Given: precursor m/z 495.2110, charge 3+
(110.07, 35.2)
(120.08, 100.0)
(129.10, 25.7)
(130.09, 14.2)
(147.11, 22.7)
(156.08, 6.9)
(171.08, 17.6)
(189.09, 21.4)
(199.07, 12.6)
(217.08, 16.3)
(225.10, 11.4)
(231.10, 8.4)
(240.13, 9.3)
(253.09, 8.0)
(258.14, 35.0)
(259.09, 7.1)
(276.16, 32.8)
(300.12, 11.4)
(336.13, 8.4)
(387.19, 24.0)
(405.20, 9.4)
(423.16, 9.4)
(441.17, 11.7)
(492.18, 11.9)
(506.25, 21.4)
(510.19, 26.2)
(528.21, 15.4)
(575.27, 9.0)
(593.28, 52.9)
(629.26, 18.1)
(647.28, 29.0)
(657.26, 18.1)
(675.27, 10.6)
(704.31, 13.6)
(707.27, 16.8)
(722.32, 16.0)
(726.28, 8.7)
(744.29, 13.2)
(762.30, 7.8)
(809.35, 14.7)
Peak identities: 110.07 is imm. H, 120.08 is imm. F, 129.10 is y1-H2O, 130.09 is y1-NH3, 147.11 is y1, 189.09 is a2, 199.07 is b2-H2O, 217.08 is b2, 225.10 is internal HS, 231.10 is internal TE, 253.09 is internal DH, 258.14 is y2-H2O, 259.09 is internal EE, 276.16 is y2, 336.13 is b3-H2O, 387.19 is y3-H2O, 405.20 is y3, 423.16 is b4-H2O, 441.17 is b4, 506.25 is y4, 510.19 is b5-H2O, 528.21 is b5, 575.27 is y5-H2O, 593.28 is y5, 647.28 is a6, 657.26 is b6-H2O, 675.27 is b6, 704.31 is y6-H2O, 722.32 is y6, 744.29 is b7-H2O, 762.30 is b7, 809.35 is y7
Ranked matches: {"TDHSSFSESTEEK": 0.99}
Chemical formula: C60H90N16O28
Error: +0.1 ppm
Matched intensity: 87%
Backbone bonds with an ion: 10 of 12
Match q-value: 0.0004
Precursor neutral mass: 1482.611 Da

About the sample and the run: Species in the dataset: Spodoptera frugiperda and Trichoplusia ni. The sample: strain: Sf21; material: cells; extract: tryptic peptides, high pH reversed-phase prefractionated; method: MaxQuant Andromeda peak list, HCD FTMS. The proteins had been digested by trypsin. Charge deconvolution was applied to those fragments whose charge was readable.